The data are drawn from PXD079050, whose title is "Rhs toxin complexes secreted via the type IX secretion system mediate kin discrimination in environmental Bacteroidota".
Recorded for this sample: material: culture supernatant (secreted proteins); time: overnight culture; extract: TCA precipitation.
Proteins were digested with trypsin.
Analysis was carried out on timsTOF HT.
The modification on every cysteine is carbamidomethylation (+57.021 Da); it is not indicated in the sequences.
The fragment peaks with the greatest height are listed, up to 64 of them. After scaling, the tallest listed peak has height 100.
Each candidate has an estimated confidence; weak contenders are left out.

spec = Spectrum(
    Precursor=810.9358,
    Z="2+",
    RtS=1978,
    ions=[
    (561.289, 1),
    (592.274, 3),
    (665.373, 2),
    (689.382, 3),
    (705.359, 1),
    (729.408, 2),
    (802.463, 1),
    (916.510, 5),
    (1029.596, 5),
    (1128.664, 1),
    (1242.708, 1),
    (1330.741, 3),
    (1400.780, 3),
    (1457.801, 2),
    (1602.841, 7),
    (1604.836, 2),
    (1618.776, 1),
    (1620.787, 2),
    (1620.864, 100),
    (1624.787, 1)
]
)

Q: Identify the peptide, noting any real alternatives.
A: YGASNVINIKDEGLK (99%)

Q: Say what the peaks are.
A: 561.289: y5, 592.274: b6, 665.373: y12++, 689.382: y6, 705.359: b7, 729.408: y14++, 802.463: y7, 916.510: y8, 1029.596: y9, 1128.664: y10, 1242.708: y11, 1400.780: y13, 1457.801: y14, 1620.864: p

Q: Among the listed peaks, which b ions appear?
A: b6 and b7.